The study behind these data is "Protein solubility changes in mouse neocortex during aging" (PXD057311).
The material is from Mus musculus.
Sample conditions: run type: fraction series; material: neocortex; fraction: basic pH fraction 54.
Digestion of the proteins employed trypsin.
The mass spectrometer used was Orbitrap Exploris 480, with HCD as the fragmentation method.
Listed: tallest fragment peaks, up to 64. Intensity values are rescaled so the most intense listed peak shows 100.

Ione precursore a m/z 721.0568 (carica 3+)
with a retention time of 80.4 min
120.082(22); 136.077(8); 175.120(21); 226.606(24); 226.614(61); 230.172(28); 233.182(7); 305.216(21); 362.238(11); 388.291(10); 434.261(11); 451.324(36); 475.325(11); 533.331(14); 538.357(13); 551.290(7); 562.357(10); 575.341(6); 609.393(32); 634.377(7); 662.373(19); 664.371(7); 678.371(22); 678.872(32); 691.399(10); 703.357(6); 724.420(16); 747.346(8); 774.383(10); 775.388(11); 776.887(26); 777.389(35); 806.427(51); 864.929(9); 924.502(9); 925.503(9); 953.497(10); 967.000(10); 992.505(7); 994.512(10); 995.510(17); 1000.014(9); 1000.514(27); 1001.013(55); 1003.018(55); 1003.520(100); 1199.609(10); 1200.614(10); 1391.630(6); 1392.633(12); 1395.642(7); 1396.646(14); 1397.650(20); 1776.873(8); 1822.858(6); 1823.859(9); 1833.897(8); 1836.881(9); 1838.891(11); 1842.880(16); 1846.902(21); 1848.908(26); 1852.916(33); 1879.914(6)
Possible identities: {"[TMTpro]-GLSEDFQRAEDASK[TMTpro]": 0.99}
Elemental formula: C80[13C]14H151N21[15N]4O32 | Backbone bonds with an ion: 11 of 13 | Source protein: Neurochondrin (Ncdn, Q9Z0E0) | Measured neutral mass: 2160.149 Da | Order not shown by the fragments: Q7-R8, A9-E10
Peak identities: imm. F at 120.08 | intact tag at 305.22 | b1 at 362.24 | y1 at 451.32 | b2 at 475.33 | y2 at 538.36 | b3 at 562.36 | y3 at 609.39 | y9++ at 678.37 | y9++ isotope at 678.87 | b4 at 691.40 | y4 at 724.42 | b11++ at 776.89 | b11++ isotope at 777.39 | b5 at 806.43 | y6 at 924.50 | a6 at 925.50 | b6 at 953.50